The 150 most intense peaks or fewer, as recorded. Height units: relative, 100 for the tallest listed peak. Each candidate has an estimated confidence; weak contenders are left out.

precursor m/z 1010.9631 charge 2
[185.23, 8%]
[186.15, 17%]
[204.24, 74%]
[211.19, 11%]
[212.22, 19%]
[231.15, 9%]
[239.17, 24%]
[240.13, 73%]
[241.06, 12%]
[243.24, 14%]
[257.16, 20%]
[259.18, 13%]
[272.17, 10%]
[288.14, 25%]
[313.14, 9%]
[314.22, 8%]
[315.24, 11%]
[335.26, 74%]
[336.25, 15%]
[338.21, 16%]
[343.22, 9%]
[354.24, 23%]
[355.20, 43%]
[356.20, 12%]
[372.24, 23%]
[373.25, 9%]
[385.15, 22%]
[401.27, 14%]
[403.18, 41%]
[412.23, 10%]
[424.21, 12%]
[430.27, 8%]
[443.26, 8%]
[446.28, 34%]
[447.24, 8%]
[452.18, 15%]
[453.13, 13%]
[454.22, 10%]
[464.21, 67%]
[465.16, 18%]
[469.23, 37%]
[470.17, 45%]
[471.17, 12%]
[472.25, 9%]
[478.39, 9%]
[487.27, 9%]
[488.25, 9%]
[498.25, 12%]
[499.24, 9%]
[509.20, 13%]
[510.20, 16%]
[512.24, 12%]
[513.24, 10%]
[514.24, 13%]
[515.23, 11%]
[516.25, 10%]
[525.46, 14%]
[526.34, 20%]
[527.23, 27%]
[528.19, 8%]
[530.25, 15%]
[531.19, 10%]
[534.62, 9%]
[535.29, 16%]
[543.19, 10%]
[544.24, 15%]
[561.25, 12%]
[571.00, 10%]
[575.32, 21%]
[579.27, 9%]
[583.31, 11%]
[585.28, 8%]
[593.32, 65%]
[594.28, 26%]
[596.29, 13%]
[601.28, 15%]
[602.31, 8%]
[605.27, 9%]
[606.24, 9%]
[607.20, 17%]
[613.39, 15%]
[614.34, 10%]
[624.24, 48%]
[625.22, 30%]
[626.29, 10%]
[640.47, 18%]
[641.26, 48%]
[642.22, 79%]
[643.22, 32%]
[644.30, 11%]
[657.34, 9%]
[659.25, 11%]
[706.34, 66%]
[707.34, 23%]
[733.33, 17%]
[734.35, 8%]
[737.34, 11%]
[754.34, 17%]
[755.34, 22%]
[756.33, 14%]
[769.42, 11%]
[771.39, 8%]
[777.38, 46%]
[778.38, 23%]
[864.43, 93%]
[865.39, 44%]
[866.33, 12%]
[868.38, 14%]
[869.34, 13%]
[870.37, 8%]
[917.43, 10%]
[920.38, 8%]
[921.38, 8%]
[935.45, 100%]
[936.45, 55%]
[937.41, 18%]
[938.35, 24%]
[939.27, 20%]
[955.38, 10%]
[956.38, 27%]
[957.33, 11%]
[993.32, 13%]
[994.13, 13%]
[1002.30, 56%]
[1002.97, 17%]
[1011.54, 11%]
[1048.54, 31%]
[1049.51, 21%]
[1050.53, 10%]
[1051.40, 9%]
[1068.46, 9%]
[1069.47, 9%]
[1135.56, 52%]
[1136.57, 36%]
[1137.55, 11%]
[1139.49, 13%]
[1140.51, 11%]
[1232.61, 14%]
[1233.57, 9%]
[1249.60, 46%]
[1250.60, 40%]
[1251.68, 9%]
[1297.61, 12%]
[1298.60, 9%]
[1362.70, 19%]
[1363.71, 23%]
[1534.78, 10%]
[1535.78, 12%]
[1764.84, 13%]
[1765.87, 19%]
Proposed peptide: QQDDGDLNSLASALEEMGK 99%
Modified residues: none | Formula: C81H133N23O35S | Error: +3.0 ppm | Matched intensity: 59% | Bonds covered: 16 of 18 | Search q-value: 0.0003 | Source protein: Netrin receptor UNC5B (Unc5b, Q8K1S3) | Protein positions: 914-932 | Protein's organism: Mus musculus | Measured neutral mass: 2019.912 Da
Peak annotations:
935.45 → y9
864.43 → y8
642.22 → b6-NH3
335.26 → y3
204.24 → y2
240.13 → b2-NH3
464.21 → y4
706.34 → y6
593.32 → y5
1002.30 → parent-H2O++
936.45 → y9 isotope
1135.56 → y11
641.26 → b6-H2O
777.38 → y7
1249.60 → y12
470.17 → b4-NH3
865.39 → y8 isotope
355.20 → b3-NH3
1250.60 → y12 isotope
469.23 → b4-H2O
1136.57 → y11 isotope
643.22 → b6-NH3 isotope
1048.54 → y10
527.23 → b5-NH3
956.38 → b9-NH3
594.28 → y5 isotope
239.17 → b2-H2O
372.24 → b3
707.34 → y6 isotope
778.38 → y7 isotope
755.34 → b7-NH3
1049.51 → y10 isotope
257.16 → b2
1362.70 → y13
465.16 → y4 isotope
754.34 → b7-H2O
186.15 → y2-H2O
544.24 → b5
868.38 → b8-H2O
1232.61 → y12-NH3
1764.84 → y17
1139.49 → b11-H2O
356.20 → b3-NH3 isotope
471.17 → b4-NH3 isotope
1297.61 → b13-H2O
957.33 → b9-NH3 isotope
659.25 → b6
955.38 → b9-H2O
917.43 → y9-H2O
1534.78 → y15
1069.47 → b10-NH3
487.27 → b4
1298.60 → b13-H2O isotope
1233.57 → y12-NH3 isotope
1068.46 → b10-H2O
528.19 → b5-NH3 isotope

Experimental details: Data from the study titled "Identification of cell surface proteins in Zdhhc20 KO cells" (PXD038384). Sample species: Mus musculus. The sample: material: pancreatic cancer cells; genotype: wild type (parental); extract: cell surface biotinylation enrichment. Proteins were digested with trypsin. Instrument and fragmentation method: Orbitrap Fusion Lumos, HCD. MS2 resolution: low (0.5 m/z tolerance).